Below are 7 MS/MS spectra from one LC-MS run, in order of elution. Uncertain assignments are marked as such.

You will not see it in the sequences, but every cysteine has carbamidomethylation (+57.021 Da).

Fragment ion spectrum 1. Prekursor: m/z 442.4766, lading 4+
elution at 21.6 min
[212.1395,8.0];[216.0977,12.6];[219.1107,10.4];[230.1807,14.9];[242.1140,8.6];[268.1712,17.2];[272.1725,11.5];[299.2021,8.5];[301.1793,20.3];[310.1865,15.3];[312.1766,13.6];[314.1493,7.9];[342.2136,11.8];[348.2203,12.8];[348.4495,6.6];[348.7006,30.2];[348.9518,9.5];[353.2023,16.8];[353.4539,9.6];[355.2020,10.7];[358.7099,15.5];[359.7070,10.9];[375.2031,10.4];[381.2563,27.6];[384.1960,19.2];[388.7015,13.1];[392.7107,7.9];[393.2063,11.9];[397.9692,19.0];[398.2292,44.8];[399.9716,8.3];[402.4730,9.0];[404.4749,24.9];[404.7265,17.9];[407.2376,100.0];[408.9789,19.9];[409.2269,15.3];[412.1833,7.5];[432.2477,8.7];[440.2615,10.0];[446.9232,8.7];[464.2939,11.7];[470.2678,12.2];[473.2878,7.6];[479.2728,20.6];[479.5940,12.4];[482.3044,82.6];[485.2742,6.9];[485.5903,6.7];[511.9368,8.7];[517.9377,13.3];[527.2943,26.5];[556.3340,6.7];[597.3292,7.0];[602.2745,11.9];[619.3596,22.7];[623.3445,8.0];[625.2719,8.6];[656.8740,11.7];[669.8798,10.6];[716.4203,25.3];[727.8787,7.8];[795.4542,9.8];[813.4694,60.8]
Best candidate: QSPGSTS[+79.9663]PK[+4.0251]PPHTLSR[+6.0201] (prob. 95%)
Fragment ions: b2 = 216.0977, int PK[+4.0251] = 230.1807, int SPG = 242.1140, y2 = 268.1712, y5-H2O²⁺ = 301.1793, y5²⁺ = 310.1865, y9³⁺ = 348.2203, y6²⁺ = 358.7099, y3 = 381.2563, y14⁴⁺ = 388.7015, y7-H2O²⁺ = 398.2292, y7²⁺ = 407.2376, y4-H2O = 464.2939, y4 = 482.3044, y13³⁺ = 485.5903, y14³⁺ = 517.9377, y10-H3PO4²⁺ = 556.3340, y5 = 619.3596, y6 = 716.4203, y13²⁺ = 727.8787, y7-H2O = 795.4542, y7 = 813.4694

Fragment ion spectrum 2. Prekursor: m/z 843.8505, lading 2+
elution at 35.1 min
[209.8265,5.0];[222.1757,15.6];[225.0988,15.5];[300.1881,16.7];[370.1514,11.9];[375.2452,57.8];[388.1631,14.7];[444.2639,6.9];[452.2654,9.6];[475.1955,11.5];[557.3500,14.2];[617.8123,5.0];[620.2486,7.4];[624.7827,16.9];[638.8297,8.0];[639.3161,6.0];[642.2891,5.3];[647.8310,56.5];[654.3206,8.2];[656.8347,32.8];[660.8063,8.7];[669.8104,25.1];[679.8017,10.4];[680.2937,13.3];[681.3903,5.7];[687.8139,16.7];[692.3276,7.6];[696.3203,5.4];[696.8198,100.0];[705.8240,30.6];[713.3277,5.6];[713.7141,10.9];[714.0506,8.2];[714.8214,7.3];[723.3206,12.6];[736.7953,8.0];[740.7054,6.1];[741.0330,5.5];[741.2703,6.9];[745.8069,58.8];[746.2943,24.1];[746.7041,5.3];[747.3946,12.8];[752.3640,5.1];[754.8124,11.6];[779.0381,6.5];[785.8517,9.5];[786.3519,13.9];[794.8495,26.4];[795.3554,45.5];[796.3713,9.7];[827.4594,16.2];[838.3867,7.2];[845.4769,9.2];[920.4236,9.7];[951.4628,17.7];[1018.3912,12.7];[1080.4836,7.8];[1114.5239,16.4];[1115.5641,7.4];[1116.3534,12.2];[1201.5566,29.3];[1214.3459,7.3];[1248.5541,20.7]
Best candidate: YSHSYLS[+79.9663]DSDTEAK[+4.0251] (prob. 95%)
Fragment ions: y2 = 222.1757, b3-H2O = 370.1514, b3 = 388.1631, y4 = 452.2654, b4 = 475.1955, b5-H2O = 620.2486, y6 = 654.3206, y12-H3PO4²⁺ = 669.8104, y13-H3PO4²⁺ = 713.3277, y9-H3PO4 = 951.4628, y10-H3PO4 = 1114.5239, y11-H3PO4 = 1201.5566

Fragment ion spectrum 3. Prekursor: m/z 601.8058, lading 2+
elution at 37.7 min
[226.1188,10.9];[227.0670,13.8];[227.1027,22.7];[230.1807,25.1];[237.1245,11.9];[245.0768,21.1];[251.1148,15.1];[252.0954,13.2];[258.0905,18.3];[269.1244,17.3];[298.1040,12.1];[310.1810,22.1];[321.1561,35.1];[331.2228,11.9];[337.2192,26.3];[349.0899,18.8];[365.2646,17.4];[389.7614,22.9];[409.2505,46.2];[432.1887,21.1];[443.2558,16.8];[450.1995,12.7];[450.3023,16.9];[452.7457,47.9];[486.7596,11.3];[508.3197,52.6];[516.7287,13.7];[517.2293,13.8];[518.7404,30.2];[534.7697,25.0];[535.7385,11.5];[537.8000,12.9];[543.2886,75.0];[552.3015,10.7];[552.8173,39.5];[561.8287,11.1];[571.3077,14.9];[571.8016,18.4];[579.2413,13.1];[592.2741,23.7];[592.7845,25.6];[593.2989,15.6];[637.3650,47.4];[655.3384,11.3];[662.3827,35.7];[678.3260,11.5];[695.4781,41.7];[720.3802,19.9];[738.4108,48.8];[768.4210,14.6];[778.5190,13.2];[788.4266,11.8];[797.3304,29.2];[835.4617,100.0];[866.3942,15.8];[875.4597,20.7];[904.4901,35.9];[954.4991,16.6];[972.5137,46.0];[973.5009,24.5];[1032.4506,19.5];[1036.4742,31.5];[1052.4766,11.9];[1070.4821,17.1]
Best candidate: K[+4.0251]PSGS[+79.9663]PDLWK[+4.0251] (prob. 80%); K[+4.0251]PS[+79.9663]GSPDLWK[+4.0251] (prob. 20%)
Same sequence; the site is what is uncertain.
Fragment ions for the first candidate: b2 = 230.1807, y2 = 337.2192, b5-H3PO4 = 443.2558, y3 = 450.3023, y9-H3PO4²⁺ = 486.7596, prec-H3PO4²⁺ = 552.8173, prec-NH3²⁺ = 593.2989, b7-H3PO4 = 655.3384, y5 = 662.3827, b8-H3PO4 = 768.4210, y7-H3PO4 = 788.4266, b8 = 866.3942, y8-H3PO4 = 875.4597, b9-H3PO4 = 954.4991, y9-H3PO4 = 972.5137, b9 = 1052.4766, y9 = 1070.4821

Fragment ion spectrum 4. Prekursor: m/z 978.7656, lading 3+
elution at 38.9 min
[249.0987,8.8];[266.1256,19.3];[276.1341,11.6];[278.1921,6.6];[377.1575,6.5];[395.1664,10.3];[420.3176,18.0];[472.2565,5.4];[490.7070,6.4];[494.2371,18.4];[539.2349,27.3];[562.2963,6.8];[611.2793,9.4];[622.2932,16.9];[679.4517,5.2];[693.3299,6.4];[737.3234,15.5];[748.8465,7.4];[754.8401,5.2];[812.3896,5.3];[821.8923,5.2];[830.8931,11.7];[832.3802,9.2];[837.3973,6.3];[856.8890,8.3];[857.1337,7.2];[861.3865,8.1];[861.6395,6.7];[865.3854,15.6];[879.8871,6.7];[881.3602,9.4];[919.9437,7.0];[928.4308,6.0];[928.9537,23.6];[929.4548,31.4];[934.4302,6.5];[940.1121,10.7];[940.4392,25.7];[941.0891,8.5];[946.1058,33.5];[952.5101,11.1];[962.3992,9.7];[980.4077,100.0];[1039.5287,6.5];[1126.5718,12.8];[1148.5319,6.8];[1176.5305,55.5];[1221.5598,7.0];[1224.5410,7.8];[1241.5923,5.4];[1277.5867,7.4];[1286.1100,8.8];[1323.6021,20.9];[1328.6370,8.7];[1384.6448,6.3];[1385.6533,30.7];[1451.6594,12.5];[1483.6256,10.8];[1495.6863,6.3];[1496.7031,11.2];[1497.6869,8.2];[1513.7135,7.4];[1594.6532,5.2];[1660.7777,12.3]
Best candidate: HQEVQDQDPVFQGSDSSGYQS[+79.9663]DHK[+4.0251]K[+4.0251] (prob. 98%)
Fragment ions: b2-NH3 = 249.0987, b2 = 266.1256, int FQ = 276.1341, b3-H2O = 377.1575, b3 = 395.1664, y3 = 420.3176, int PVFQ = 472.2565, b8²⁺ = 490.7070, b4 = 494.2371, b9²⁺ = 539.2349, b5 = 622.2932, y13-H3PO4²⁺ = 693.3299, b6 = 737.3234, b13²⁺ = 754.8401, y6-H2O = 812.3896, y15-H3PO4²⁺ = 830.8931, b7 = 865.3854, y15²⁺ = 879.8871, y17-H3PO4²⁺ = 928.9537, y17-H3PO4²⁺+i = 929.4548, prec-H3PO4³⁺ = 946.1058, y8-H3PO4 = 952.5101, b8-H2O = 962.3992, b8 = 980.4077, y9-H3PO4 = 1039.5287, y10-H3PO4 = 1126.5718, a10 = 1148.5319, b10 = 1176.5305, y22-H3PO4²⁺ = 1221.5598, y10 = 1224.5410, y11-H3PO4 = 1241.5923, y23-H3PO4²⁺ = 1286.1100, b11 = 1323.6021, y12-H3PO4 = 1328.6370, y13-H3PO4 = 1385.6533, b12 = 1451.6594, y13 = 1483.6256, y14-H3PO4 = 1513.7135, y14-NH3 = 1594.6532, y15-H3PO4 = 1660.7777

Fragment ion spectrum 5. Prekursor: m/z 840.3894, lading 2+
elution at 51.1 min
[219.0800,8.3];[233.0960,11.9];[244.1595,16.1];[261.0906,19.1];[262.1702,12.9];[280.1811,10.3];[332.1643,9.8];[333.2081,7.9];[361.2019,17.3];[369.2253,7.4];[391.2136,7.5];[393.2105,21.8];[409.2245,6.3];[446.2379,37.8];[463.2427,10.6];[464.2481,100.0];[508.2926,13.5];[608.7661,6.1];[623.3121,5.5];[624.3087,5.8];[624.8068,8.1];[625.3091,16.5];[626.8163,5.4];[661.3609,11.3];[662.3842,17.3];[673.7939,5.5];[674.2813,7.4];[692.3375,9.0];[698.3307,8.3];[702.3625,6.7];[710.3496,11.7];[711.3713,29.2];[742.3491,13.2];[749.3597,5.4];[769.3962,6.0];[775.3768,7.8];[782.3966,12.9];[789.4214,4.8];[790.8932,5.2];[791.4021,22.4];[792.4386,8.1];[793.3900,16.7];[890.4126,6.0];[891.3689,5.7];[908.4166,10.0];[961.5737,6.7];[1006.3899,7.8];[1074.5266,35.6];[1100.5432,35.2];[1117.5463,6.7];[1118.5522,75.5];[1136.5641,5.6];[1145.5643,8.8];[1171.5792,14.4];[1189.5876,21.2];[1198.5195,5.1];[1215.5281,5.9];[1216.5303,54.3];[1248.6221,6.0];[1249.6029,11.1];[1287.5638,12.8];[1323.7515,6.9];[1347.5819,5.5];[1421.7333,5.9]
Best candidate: MEK[+4.0251]APIDTS[+79.9663]DVEEK[+4.0251] (prob. 85%); MEK[+4.0251]APIDT[+79.9663]SDVEEK[+4.0251] (prob. 10%)
Same sequence; the site is what is uncertain.
Fragment ions for the first candidate: a2 = 233.0960, b2 = 261.0906, y2-H2O = 262.1702, y2 = 280.1811, int EK[+4.0251]A = 333.2081, y3-H2O = 391.2136, b3 = 393.2105, y3 = 409.2245, b4-H2O = 446.2379, b4 = 464.2481, y4 = 508.2926, y10²⁺ = 608.7661, y5 = 623.3121, y12-H3PO4²⁺ = 661.3609, y6-H3PO4 = 692.3375, y12²⁺ = 710.3496, b7 = 789.4214, prec-H3PO4²⁺ = 791.4021, y7-H3PO4 = 793.3900, y7 = 891.3689, y8-H3PO4 = 908.4166, y8 = 1006.3899, y10-H3PO4 = 1118.5522, y11-H3PO4 = 1189.5876, y10-H2O = 1198.5195, y10 = 1216.5303, y11 = 1287.5638

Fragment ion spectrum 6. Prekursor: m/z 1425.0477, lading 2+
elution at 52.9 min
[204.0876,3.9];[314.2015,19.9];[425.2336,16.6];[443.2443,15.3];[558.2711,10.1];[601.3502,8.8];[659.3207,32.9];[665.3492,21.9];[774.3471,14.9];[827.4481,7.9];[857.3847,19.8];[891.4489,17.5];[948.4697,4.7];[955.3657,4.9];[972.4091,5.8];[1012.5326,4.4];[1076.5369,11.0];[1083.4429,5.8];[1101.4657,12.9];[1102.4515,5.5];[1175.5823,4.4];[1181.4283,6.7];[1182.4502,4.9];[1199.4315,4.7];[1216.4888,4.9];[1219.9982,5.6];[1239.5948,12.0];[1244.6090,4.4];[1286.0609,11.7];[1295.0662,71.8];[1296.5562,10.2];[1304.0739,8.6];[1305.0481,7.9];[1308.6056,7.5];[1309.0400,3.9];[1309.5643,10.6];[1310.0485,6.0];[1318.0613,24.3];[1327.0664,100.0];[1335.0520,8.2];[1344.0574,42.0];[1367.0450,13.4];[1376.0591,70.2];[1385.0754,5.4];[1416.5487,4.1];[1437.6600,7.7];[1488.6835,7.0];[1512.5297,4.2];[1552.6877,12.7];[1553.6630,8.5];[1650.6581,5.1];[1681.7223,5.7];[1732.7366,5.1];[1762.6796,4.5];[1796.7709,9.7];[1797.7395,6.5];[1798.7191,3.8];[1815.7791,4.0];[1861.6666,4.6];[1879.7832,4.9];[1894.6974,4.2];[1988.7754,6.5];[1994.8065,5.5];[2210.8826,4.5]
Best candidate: GLM[+15.9949]AGGR[+6.0201]PEGQYS[+79.9663]EDEDT[+79.9663]DTDEYK[+4.0251] (prob. 99%)
Fragment ions: y2 = 314.2015, y3-H2O = 425.2336, y3 = 443.2443, y4 = 558.2711, b7-CH4SO = 601.3502, y5 = 659.3207, b7 = 665.3492, y6 = 774.3471, b9-CH4SO = 827.4481, y7-H3PO4 = 857.3847, b9 = 891.4489, b10 = 948.4697, y7 = 955.3657, y8-H3PO4 = 972.4091, b11-CH4SO = 1012.5326, b11 = 1076.5369, y9-H3PO4 = 1101.4657, y9-H2O = 1181.4283, y9 = 1199.4315, y10-H3PO4 = 1216.4888, b12 = 1239.5948, b13-H3PO4 = 1308.6056, prec-H3PO4²⁺ = 1376.0591, b14-H3PO4 = 1437.6600, y12-H3PO4 = 1512.5297, b15-H3PO4 = 1552.6877, b15 = 1650.6581, b16-H3PO4 = 1681.7223, b16-NH3 = 1762.6796

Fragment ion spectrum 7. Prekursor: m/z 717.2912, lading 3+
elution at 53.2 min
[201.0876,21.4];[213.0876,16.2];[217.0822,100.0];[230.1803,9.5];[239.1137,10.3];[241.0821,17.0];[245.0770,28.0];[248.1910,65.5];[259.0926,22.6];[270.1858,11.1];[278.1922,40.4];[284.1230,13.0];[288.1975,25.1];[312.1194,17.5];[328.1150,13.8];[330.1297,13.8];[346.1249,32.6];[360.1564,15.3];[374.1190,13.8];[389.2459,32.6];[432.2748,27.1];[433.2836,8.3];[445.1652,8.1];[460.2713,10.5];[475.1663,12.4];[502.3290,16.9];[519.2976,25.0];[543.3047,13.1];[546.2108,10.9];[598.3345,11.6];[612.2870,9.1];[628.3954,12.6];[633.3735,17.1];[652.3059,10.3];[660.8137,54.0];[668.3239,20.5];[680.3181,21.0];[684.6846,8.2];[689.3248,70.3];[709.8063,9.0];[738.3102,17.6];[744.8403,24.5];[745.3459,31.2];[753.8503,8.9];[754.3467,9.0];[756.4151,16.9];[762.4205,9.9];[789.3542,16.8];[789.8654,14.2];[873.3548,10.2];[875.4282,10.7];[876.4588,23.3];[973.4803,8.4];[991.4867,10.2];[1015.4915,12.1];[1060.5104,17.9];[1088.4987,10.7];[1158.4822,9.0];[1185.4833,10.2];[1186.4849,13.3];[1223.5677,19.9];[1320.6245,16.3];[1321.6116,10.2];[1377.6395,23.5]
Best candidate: TDEEAEGPYS[+79.9663]DNEMLTHK[+4.0251] (prob. 99%)
Fragment ions: int EA = 201.0876, b2 = 217.0822, int TH = 239.1137, int EE-H2O = 241.0821, int DE = 245.0770, int EE = 259.0926, y2-H2O = 270.1858, int EGP = 284.1230, y2 = 288.1975, int EEA-H2O = 312.1194, b3-H2O = 328.1150, int EEA = 330.1297, b3 = 346.1249, int DEE = 374.1190, y3 = 389.2459, b4 = 475.1663, y4 = 502.3290, b5 = 546.2108, y10-H3PO4²⁺ = 612.2870, y5 = 633.3735, y11-H3PO4²⁺ = 660.8137, y12-H3PO4²⁺ = 689.3248, y11²⁺ = 709.8063, y12²⁺ = 738.3102, y13-H3PO4²⁺ = 753.8503, y13-H3PO4²⁺+i = 754.3467, y6 = 762.4205, y14-H3PO4²⁺ = 789.3542, y7 = 876.4588, y8-H2O = 973.4803, y8 = 991.4867, y9-H3PO4 = 1060.5104, y9 = 1158.4822, y10-H3PO4 = 1223.5677, y11-H3PO4 = 1320.6245, y12-H3PO4 = 1377.6395

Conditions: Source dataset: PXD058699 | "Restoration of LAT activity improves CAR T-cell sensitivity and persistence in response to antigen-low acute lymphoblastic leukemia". The sample was prepared from Homo sapiens. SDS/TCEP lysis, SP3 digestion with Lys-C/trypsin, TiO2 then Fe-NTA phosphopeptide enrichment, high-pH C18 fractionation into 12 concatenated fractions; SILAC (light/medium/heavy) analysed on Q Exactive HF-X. Sample details: strain: Jurkat (CD22BBz CAR clone) co-incubated with NALM6; material: cells; time: 15 min co-incubation; extract: phosphopeptides (TiO2 and Fe-NTA enrichment); fraction: high pH fraction 6. The digesting enzyme was trypsin. Instrument: Q Exactive HF-X (fragmentation by HCD).